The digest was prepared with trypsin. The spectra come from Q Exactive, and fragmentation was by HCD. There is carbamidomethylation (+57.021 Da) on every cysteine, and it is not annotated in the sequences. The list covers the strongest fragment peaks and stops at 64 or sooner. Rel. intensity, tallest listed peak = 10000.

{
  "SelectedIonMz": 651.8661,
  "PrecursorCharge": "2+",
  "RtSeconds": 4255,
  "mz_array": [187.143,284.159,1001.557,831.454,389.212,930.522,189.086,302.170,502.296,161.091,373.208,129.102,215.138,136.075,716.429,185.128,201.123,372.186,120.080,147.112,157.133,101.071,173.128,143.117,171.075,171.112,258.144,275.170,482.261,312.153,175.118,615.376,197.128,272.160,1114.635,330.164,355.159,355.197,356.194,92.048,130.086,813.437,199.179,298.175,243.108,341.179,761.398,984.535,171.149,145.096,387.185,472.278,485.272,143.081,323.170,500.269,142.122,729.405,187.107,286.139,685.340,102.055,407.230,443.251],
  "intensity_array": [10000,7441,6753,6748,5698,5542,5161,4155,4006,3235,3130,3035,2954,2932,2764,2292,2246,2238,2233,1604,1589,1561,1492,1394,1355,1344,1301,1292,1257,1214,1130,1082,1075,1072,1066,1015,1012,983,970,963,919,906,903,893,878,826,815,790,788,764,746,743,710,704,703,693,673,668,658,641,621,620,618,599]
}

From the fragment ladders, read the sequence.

Precursor: m/z 651.8661; charge: 2+; neutral mass: 1301.718 Da.

The y ions, taken from the C-terminus, build up from water plus a proton (19.018):
y1 147.112: +128.094 = K
y2 275.170: +128.058 = Q
y3 389.212: +114.042 = N
y4 502.296: +113.084 = L/I
y5 615.376: +113.080 = L/I
y6 716.429: +101.053 = T
y7 831.454: +115.025 = D
y8 930.522: +99.068 = V
y9 1001.557: +71.035 = A
y10 1114.635: +113.078 = L/I
Final y -> MH+: 188.09 = a gap that fits S + T (order open)

We read the b series from the N-terminus, starting from a proton (1.007):
b2 189.086: +188.079 = a gap that fits G + M, or S + T (order open)
b3 302.170: +113.084 = L/I
b4 373.208: +71.038 = A
b5 472.278: +99.070 = V

These steps get as far as (188.079 Da)LAVDTLLNQK, leaving the gaps open. I and L are not distinguished.

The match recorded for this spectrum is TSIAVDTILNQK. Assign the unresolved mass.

188.079: TS, 188.080 by calculation
The whole peptide comes to 1301.719 Da, against 1301.718 measured.

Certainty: confident, 99%
Assignments: [(101.07, "imm. Q"), (129.10, "y1-H2O+"), (130.09, "y1-NH3+"), (143.12, "int AV-CO"), (147.11, "y1+"), (157.13, "int IA-CO"), (161.09, "a2+"), (171.08, "b2-H2O+"), (171.11, "int AV"), (173.13, "int SI-CO"), (185.13, "int IA"), (187.14, "int TI-CO"), (189.09, "b2+"), (197.13, "int TI-H2O"), (201.12, "int SI"), (215.14, "int TI"), (243.11, "int NQ"), (258.14, "y2-NH3+"), (272.16, "int SIA"), (275.17, "y2+"), (284.16, "b3-H2O+"), (286.14, "int AVD"), (302.17, "b3+"), (312.15, "int DTI-H2O"), (330.16, "int DTI"), (355.20, "b4-H2O+"), (356.19, "int LNQ"), (372.19, "y3-NH3+"), (373.21, "b4+"), (387.19, "int AVDT"), (389.21, "y3+"), (443.25, "int DTIL"), (472.28, "b5+"), (485.27, "y4-NH3+"), (502.30, "y4+"), (615.38, "y5+"), (716.43, "y6+"), (813.44, "y7-H2O+"), (831.45, "y7+"), (930.52, "y8+"), (984.54, "y9-NH3+"), (1001.56, "y9+"), (1114.64, "y10+")]